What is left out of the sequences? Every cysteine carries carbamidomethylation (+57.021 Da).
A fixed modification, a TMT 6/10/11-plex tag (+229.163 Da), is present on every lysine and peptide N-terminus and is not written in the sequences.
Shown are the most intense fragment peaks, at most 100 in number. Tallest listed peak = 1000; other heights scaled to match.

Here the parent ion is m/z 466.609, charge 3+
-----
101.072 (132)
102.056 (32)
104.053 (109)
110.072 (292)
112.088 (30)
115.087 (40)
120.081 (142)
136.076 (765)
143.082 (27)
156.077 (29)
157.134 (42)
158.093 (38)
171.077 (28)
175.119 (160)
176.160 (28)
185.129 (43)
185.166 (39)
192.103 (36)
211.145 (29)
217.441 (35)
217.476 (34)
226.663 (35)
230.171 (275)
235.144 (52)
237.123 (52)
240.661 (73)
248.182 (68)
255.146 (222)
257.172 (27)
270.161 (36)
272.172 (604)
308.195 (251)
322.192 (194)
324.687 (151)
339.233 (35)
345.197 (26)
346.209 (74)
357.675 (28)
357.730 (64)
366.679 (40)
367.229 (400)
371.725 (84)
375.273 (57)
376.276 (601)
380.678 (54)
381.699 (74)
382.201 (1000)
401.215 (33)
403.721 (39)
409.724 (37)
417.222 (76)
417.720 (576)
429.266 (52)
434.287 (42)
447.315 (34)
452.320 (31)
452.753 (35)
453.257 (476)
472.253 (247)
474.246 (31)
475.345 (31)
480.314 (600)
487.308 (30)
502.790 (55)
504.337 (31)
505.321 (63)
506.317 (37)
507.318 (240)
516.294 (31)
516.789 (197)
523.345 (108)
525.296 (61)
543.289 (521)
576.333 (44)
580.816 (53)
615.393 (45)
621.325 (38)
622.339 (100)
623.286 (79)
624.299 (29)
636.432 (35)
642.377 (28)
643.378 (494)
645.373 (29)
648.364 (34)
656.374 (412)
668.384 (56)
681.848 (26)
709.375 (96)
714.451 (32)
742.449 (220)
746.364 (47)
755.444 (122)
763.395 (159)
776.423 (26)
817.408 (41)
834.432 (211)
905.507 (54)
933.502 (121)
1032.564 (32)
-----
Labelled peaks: {"102.056": "E immonium", "110.072": "H immonium", "112.088": "R-NH3 immonium", "115.087": "internal AA-CO", "136.076": "Y immonium", "143.082": "internal AA", "157.134": "internal LA-CO", "158.093": "y1-NH3", "175.119": "y1", "185.129": "internal LA", "230.171": "cleaved tag", "240.661": "b2++", "255.146": "y2-NH3", "272.172": "y2", "322.192": "b3++", "339.233": "a1", "367.229": "b1", "371.725": "b4++", "401.215": "y3", "452.320": "a2", "472.253": "y4", "480.314": "b2", "516.294": "y9++", "543.289": "y5", "643.378": "b3", "656.374": "y6", "714.451": "a4", "742.449": "b4", "755.444": "y7"}
Top hit: HLYVLAAEPR (99%)
Monoisotopic mass: 1396.8030 Da
Matched intensity: 47%
Bond coverage: 9 of 9
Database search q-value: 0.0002
Source protein: Anaphase-promoting complex subunit 1 (Anapc1, A6HQ36)
Location: 1608-1617
Protein's organism: Rattus norvegicus

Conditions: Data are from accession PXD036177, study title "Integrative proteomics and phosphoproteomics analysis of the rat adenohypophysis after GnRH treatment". The analysed material came from Rattus norvegicus. Protein cleavage by trypsin. Acquisition details: instrument Q Exactive HF, fragmentation HCD.